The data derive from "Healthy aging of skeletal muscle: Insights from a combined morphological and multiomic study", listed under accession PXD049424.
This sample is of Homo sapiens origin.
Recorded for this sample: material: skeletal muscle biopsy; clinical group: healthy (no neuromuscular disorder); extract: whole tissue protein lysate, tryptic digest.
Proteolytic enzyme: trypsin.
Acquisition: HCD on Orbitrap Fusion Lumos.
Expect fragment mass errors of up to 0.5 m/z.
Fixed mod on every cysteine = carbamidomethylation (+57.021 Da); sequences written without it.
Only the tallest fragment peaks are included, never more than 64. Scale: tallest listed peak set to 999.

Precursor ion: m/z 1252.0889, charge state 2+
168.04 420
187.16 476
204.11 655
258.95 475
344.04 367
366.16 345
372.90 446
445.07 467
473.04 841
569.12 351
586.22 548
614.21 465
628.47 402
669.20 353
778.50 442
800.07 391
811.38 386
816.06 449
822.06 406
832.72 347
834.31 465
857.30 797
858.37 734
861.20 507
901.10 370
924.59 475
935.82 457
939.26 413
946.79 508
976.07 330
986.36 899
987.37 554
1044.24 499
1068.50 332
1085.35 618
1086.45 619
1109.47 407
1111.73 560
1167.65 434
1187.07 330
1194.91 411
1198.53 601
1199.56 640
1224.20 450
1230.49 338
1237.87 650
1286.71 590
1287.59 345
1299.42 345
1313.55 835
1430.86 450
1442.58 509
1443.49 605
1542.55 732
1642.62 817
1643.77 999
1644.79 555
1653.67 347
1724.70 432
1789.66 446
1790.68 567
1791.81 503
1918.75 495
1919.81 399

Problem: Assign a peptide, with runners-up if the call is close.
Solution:
* DVEELQFTVEDLVEGGEYEFR: 0.90

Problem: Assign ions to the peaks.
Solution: 187.16: a2, 344.04: b3, 473.04: b4, 586.22: b5, 614.21: y4, 822.06: y14++, 857.30: y7, 861.20: b7, 986.36: y8, 987.37: y8 13C, 1085.35: y9, 1198.53: y10, 1313.55: y11, 1442.58: y12, 1642.62: y14, 1643.77: y14 13C, 1789.66: y15, 1790.68: y15 13C

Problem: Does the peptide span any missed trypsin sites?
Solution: None present.

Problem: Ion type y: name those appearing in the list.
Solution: y4, y7, y8, y9, y10, y11, y12, y14 and y15.

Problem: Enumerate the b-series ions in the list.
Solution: b3, b4, b5 and b7.